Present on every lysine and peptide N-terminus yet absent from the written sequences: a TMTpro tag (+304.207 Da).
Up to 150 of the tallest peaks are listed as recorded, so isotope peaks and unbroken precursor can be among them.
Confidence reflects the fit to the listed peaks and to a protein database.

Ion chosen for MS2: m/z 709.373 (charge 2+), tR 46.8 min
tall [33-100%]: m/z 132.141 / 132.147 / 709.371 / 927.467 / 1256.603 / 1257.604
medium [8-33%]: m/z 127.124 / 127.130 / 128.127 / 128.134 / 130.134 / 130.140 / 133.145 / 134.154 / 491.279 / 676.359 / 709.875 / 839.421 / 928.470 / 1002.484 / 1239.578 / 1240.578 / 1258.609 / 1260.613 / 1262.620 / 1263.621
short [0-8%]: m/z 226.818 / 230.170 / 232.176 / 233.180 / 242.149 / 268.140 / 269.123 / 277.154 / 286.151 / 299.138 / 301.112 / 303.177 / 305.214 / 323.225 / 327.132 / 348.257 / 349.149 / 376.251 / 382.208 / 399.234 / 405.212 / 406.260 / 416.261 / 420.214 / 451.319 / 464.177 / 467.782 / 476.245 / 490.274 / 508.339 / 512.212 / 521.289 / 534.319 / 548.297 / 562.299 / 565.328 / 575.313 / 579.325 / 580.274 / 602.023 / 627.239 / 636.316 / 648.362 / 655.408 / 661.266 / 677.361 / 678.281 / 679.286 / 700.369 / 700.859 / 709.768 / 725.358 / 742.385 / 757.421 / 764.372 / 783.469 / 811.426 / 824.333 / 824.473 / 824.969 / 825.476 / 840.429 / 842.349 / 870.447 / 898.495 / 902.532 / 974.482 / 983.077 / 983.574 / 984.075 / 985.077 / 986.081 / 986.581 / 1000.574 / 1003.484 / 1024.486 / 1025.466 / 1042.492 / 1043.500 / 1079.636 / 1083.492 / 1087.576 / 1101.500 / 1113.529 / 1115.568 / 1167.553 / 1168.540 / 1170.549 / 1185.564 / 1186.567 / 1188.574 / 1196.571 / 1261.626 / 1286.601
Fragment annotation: parent(2+) (709.37), y7 (927.47), reporter ion (132.14), reporter ion (132.15), reporter ion (133.15), reporter ion (130.14), reporter ion (130.13), reporter ion (127.13), parent(2+)+i (709.88), reporter ion (134.15), reporter ion (127.12), reporter ion (128.13), b4 (676.36), reporter ion (128.13), b5 (839.42), b2 (491.28), b6 (1002.48), y7+i (928.47), y8 (1042.49), y2-NH3 (286.15), b1 (376.25), b7 (1115.57), y3-NH3 (399.23), y4 (579.33), tag ion (305.21), y5 (742.39), y3 (416.26), a5 (811.43), y8-NH3 (1025.47), parent-H2O(2+) (700.37), y2 (303.18), a1 (348.26), y4-NH3 (562.30), b3 (548.30), b5+i (840.43), parent-NH3(2+) (700.86), int. GQY (349.15), a4 (648.36), y6 (870.45), y8+i (1043.50), int. DGQY (464.18), a7 (1087.58), y5-NH3 (725.36), b6+i (1003.48), int. YLQ (405.21), b4+i (677.36), int. DGQ (301.11), y8-H2O (1024.49), int. GQYY (512.21)
Hits:
- ADGQYYLQR - firm
PTMs: only the fixed ones | Formula: C57[13C]7H97N15[15N]2O19 | Calculated mass: 1416.7322 Da | Explained intensity: 60% | Observed mass: 1416.731 Da | Stretches of unproven order: Q8-R9
Likely also present: TDDQFGK, charge 2, m/z 709.89; its peaks: y1 (451.32), y2 (508.34), b2 (521.29), b3 (636.32), y3 (655.41), b4 (764.37), y4 (783.47), y5 (898.50)

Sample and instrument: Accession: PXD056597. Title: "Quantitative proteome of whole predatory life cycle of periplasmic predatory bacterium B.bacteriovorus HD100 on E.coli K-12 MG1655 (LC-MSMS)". Material from Bdellovibrio bacteriovorus HD100 was analysed. Experimental condition: strain: HD100 and K-12 MG1655; material: cell pellet; genotype: wild type; medium: Ca/HEPES buffer. Digested with trypsin. Tandem mass spectra were obtained on Orbitrap Fusion Lumos.